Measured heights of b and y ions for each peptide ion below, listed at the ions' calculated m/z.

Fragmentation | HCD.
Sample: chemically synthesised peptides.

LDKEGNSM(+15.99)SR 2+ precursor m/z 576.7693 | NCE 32
-----
	m/z: 175.119 | I: 255 = y1
	m/z: 229.118 | I: 98 = b2
	m/z: 357.213 | I: 98 = b3
	m/z: 462.714 | I: 999 = y8²⁺
	m/z: 486.256 | I: 333 = b4
	m/z: 520.227 | I: 725 = y9²⁺
	m/z: 610.261 | I: 137 = y5
	m/z: 667.283 | I: 764 = y6
	m/z: 796.325 | I: 940 = y7
	m/z: 924.420 | I: 98 = y8
-----

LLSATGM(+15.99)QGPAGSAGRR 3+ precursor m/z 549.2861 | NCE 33
-----
	m/z: 175.119 | I: 34 = y1
	m/z: 227.175 | I: 159 = b2
	m/z: 314.207 | I: 23 = b3
	m/z: 386.215 | I: 23 = y8²⁺
	m/z: 414.725 | I: 45 = y9²⁺
	m/z: 478.755 | I: 34 = y10²⁺
	m/z: 552.272 | I: 23 = y11²⁺
	m/z: 580.783 | I: 125 = y12²⁺
	m/z: 631.307 | I: 182 = y13²⁺
	m/z: 666.826 | I: 136 = y14²⁺
	m/z: 710.341 | I: 999 = y15²⁺
	m/z: 766.884 | I: 148 = y16²⁺
	m/z: 828.443 | I: 11 = y9
-----

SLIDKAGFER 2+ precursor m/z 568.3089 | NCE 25
-----
	m/z: 201.123 | I: 500 = b2
	m/z: 468.251 | I: 999 = y8²⁺
	m/z: 508.251 | I: 333 = y4
	m/z: 579.289 | I: 666 = y5
	m/z: 707.383 | I: 333 = y6
	m/z: 822.410 | I: 500 = y7
	m/z: 935.495 | I: 333 = y8
-----

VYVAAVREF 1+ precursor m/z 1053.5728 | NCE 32
-----
	m/z: 263.139 | I: 689 = b2
	m/z: 362.207 | I: 719 = b3
	m/z: 433.245 | I: 649 = b4
	m/z: 451.230 | I: 160 = y3
	m/z: 504.282 | I: 999 = b5
	m/z: 550.298 | I: 90 = y4
	m/z: 603.350 | I: 190 = b6
	m/z: 621.336 | I: 100 = y5
	m/z: 692.373 | I: 80 = y6
	m/z: 759.451 | I: 450 = b7
	m/z: 791.441 | I: 140 = y7
	m/z: 888.494 | I: 270 = b8
-----

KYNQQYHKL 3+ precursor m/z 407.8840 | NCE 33
-----
	m/z: 132.102 | I: 70 = y1
	m/z: 136.074 | I: 999 = immonium Y
	m/z: 260.197 | I: 350 = y2
	m/z: 267.637 | I: 30 = b4²⁺
	m/z: 280.663 | I: 30 = y4²⁺
	m/z: 292.166 | I: 70 = b2
	m/z: 397.256 | I: 330 = y3
	m/z: 406.208 | I: 130 = b3
	m/z: 465.743 | I: 40 = y7²⁺
	m/z: 534.267 | I: 120 = b4
	m/z: 547.275 | I: 40 = y8²⁺
	m/z: 560.319 | I: 150 = y4
	m/z: 688.378 | I: 40 = y5
	m/z: 816.436 | I: 40 = y6
	m/z: 930.479 | I: 60 = y7
	m/z: 962.448 | I: 30 = b7
-----

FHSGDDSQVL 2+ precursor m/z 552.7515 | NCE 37
-----
	m/z: 132.102 | I: 280 = y1
	m/z: 231.170 | I: 240 = y2
	m/z: 272.611 | I: 20 = b5²⁺
	m/z: 285.135 | I: 999 = b2
	m/z: 330.125 | I: 50 = b6²⁺
	m/z: 372.167 | I: 230 = b3
	m/z: 373.641 | I: 120 = b7²⁺
	m/z: 429.188 | I: 40 = b4
	m/z: 544.215 | I: 220 = b5
	m/z: 659.242 | I: 519 = b6
	m/z: 746.274 | I: 260 = b7
	m/z: 874.333 | I: 370 = b8
	m/z: 973.401 | I: 20 = b9
-----

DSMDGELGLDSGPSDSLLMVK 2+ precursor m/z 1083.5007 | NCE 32
-----
	m/z: 147.113 | I: 250 = y1
	m/z: 203.066 | I: 170 = b2
	m/z: 246.181 | I: 310 = y2
	m/z: 334.107 | I: 160 = b3
	m/z: 377.222 | I: 430 = y3
	m/z: 449.134 | I: 210 = b4
	m/z: 490.306 | I: 400 = y4
	m/z: 506.155 | I: 130 = b5
	m/z: 603.390 | I: 160 = y5
	m/z: 635.198 | I: 390 = b6
	m/z: 690.422 | I: 460 = y6
	m/z: 748.282 | I: 150 = b7
	m/z: 766.405 | I: 20 = y15²⁺
	m/z: 805.303 | I: 160 = b8
	m/z: 805.449 | I: 110 = y7
	m/z: 892.481 | I: 20 = y8
	m/z: 918.387 | I: 90 = b9
	m/z: 989.534 | I: 440 = y9
	m/z: 1046.555 | I: 569 = y10
	m/z: 1133.587 | I: 769 = y11
	m/z: 1248.614 | I: 819 = y12
	m/z: 1361.698 | I: 290 = y13
	m/z: 1418.720 | I: 999 = y14
	m/z: 1531.804 | I: 430 = y15
	m/z: 1717.868 | I: 50 = y17
	m/z: 1832.895 | I: 20 = y18
-----

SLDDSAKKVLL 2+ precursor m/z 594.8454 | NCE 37
-----
	m/z: 132.102 | I: 220 = y1
	m/z: 201.123 | I: 999 = b2
	m/z: 245.186 | I: 450 = y2
	m/z: 316.150 | I: 330 = b3
	m/z: 379.760 | I: 60 = y7²⁺
	m/z: 431.177 | I: 190 = b4
	m/z: 437.274 | I: 90 = y8²⁺
	m/z: 472.349 | I: 220 = y4
	m/z: 494.787 | I: 170 = y9²⁺
	m/z: 518.209 | I: 130 = b5
	m/z: 529.298 | I: 80 = b10²⁺
	m/z: 551.329 | I: 120 = y10²⁺
	m/z: 589.246 | I: 60 = b6
	m/z: 600.444 | I: 130 = y5
	m/z: 671.481 | I: 130 = y6
	m/z: 845.436 | I: 330 = b8
	m/z: 873.540 | I: 140 = y8
	m/z: 944.505 | I: 330 = b9
	m/z: 988.567 | I: 270 = y9
-----

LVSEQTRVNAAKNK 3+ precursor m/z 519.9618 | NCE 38
-----
	m/z: 147.113 | I: 230 = y1
	m/z: 213.160 | I: 330 = b2
	m/z: 261.156 | I: 669 = y2
	m/z: 300.192 | I: 20 = b3
	m/z: 389.251 | I: 120 = y3
	m/z: 460.288 | I: 50 = y4
	m/z: 501.296 | I: 50 = y9²⁺
	m/z: 531.325 | I: 50 = y5
	m/z: 565.325 | I: 140 = y10²⁺
	m/z: 629.847 | I: 70 = y11²⁺
	m/z: 645.368 | I: 30 = y6
	m/z: 673.363 | I: 999 = y12²⁺
	m/z: 722.897 | I: 160 = y13²⁺
	m/z: 744.436 | I: 30 = y7
	m/z: 1001.585 | I: 20 = y9
	m/z: 1129.644 | I: 20 = y10
-----